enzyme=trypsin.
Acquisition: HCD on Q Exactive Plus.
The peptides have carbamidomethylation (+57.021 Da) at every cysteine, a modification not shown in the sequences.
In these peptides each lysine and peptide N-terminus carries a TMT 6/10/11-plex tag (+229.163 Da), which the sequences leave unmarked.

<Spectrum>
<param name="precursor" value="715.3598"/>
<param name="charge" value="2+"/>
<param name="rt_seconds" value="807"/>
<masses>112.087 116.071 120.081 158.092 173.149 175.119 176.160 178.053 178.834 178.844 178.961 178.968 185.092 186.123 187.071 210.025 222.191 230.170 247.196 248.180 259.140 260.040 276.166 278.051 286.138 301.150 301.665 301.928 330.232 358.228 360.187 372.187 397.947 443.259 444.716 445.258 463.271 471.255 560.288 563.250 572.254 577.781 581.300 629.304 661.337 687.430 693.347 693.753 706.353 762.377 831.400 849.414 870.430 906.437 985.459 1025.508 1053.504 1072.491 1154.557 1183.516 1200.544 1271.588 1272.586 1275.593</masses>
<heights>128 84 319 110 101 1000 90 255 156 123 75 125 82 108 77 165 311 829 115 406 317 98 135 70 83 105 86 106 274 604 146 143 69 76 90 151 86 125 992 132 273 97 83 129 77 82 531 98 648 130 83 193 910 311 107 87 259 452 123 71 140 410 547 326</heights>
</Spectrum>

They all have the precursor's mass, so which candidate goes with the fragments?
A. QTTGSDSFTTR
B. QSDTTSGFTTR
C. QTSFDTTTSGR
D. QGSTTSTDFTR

B
How many b and y ions does each candidate match? 7 for A, 15 for B, 3 for C and 5 for D.

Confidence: very strong, 99%
Fragment matches: 112.087: imm(R-NH3) | 120.081: imm(F) | 158.092: y1-NH3+ | 175.119: y1+ | 230.170: intact tag | 259.140: y2-NH3+ | 276.166: y2+ | 330.232: a1+ | 358.228: b1+ | 360.187: y3-NH3+ | 445.258: b2+ | 560.288: b3+ | 581.300: y5+ | 661.337: b4+ | 706.353: prec-H2O++ | 762.377: b5+ | 831.400: b6-H2O+ | 849.414: b6+ | 870.430: y8+ | 906.437: b7+ | 985.459: y9+ | 1025.508: a8+ | 1053.504: b8+ | 1072.491: y10+ | 1154.557: b9+